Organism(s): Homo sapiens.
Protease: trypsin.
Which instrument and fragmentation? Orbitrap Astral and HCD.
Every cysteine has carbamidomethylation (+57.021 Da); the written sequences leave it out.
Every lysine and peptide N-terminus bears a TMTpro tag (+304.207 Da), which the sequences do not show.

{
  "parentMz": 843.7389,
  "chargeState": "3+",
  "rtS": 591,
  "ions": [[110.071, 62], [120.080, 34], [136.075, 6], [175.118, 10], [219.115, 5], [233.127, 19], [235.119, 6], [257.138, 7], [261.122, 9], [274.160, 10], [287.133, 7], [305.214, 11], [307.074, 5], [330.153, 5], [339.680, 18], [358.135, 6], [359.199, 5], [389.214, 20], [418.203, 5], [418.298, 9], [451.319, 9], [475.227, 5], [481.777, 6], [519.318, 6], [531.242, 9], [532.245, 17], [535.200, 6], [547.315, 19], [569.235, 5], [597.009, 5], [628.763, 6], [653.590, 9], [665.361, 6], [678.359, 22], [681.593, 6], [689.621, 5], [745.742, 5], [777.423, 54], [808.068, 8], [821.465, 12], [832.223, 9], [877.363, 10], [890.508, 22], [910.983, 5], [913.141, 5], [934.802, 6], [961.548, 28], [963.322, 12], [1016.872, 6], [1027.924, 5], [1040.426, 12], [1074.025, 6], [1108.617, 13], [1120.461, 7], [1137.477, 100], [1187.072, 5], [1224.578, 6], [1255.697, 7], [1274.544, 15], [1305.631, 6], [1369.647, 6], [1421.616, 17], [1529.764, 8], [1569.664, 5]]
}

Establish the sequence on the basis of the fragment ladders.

Since the precursor at m/z 843.7389 has charge 3+, its neutral mass is 2528.195 Da.

Reading the y ions from the C-terminus, with water plus a proton (19.018) as the start:
y1 175.118: +156.100 = R
y? 418.203: +243.085 = perhaps D + Q, or E + N, or G + W (order unknown)
y? 475.227: +57.024 = G
y? 532.245: +57.018 = G
y? 877.363: +345.118 = a stretch of undetermined residues
y? 1040.426: +163.063 = Y
y? 1137.477: +97.051 = P
y? 1274.544: +137.067 = H
y? 1421.616: +147.072 = F
Taking the last y ion from MH+ leaves 1107.59 = a stretch of undetermined residues

b-ion ladder, read starting at the N-terminus, from a single proton (1.007):
b2 547.315: +546.308 = perhaps N + Q, after taking off the terminal +304.21 (order unknown)
b3 678.359: +131.044 = M
b4 777.423: +99.064 = V
b5 890.508: +113.085 = L/I
b6 961.548: +71.040 = A
b7 1108.617: +147.069 = F
b8 1255.697: +147.080 = F

Reading, N- to C-terminus: {546.308}MVLAFFHPY{345.118}GG{243.085}R (unresolved stretches are given as masses). I and L are not distinguished.

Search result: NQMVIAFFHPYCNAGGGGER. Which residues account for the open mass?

546.308 = (+304.21)-NQ (calculated 546.309)
345.118 = C(+57.02)NA (calculated 345.111)
243.085 = GGE (calculated 243.086)
Calculated mass 2528.201 Da; observed 2528.195 Da.

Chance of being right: 0.99
Matched peaks: {"110.071": "imm(H)", "120.080": "imm(F)", "136.075": "imm(Y)", "175.118": "y1", "219.115": "int AF", "233.127": "int PY-28", "235.119": "int HP", "261.122": "int PY", "287.133": "y2-17", "305.214": "cleaved tag", "418.203": "y4", "475.227": "y5", "519.318": "a2", "532.245": "y6", "535.200": "int PYCN", "547.315": "b2", "569.235": "y11^2+", "628.763": "y12-18^2+", "678.359": "b3", "777.423": "b4", "877.363": "y9", "890.508": "b5", "961.548": "b6", "1040.426": "y10", "1108.617": "b7", "1120.461": "y11-17", "1137.477": "y11", "1255.697": "b8", "1274.544": "y12", "1421.616": "y13"}